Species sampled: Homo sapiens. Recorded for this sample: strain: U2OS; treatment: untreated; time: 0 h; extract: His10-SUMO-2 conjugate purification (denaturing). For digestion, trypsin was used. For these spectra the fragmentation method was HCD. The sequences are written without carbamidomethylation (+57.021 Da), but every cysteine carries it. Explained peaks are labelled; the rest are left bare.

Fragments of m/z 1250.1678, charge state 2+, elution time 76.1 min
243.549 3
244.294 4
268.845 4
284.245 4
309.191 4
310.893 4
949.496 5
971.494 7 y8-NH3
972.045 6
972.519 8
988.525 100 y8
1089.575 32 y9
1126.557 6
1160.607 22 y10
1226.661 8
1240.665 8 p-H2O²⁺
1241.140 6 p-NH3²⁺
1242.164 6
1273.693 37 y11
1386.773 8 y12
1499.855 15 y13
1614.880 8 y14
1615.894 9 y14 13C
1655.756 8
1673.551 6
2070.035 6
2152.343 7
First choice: LSIQDNNVDLILATPPFSRQEK at M+1, 85%
PTMs: none
Formula: C110H180N30O36
Matched intensity: 74%
Backbone bonds with an ion: 7 of 21
From protein: AT-rich interactive domain-containing protein 1B (ARID1B, Q8NFD5)
Location: 2159-2180
Precursor neutral mass: 2498.321 Da (M+1 peak)
Stretches of unproven order: L1-V8, P15-K22